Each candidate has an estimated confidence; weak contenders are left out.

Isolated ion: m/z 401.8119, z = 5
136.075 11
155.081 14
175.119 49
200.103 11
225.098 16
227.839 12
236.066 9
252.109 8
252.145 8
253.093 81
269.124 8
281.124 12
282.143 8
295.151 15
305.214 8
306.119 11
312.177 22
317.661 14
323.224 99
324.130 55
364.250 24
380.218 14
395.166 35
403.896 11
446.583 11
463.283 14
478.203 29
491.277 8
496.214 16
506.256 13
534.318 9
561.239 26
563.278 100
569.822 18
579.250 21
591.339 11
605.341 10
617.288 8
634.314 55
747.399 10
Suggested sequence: (tmtpro)-DHAATTAGAASLAGGHHR (confidence 90%)
Elemental formula: C77[13C]7H134N28[15N]2O27 | Calculated monoisotopic mass: 2004.0210 Da | Intensity explained: 35% | Backbone bonds with an ion: 6 of 17 | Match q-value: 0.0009 | Source protein: General transcription factor IIE subunit 1 (GTF2E1, P29083) | Location: 219-236 | Organism: Homo sapiens | Order not shown by the fragments: D1-S11, G15-H16
Ion assignments: 563.278 -> y5, 634.314 -> y6, 175.119 -> y1, 312.177 -> y2, 295.151 -> y2-17, 317.661 -> y6(2+), 506.256 -> y4, 200.103 -> internal-AGA, 747.399 -> y7, 282.143 -> y5(2+), 617.288 -> y6-17, 252.109 -> internal-GGH, 305.214 -> whole tag

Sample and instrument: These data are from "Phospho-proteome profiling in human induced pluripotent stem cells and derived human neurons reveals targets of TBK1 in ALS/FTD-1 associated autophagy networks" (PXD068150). Organism of origin: Homo sapiens. Sample details: method: TMTpro 18-plex, Orbitrap HCD MS2. For digestion, trypsin was used. Spectra were acquired by HCD fragmentation.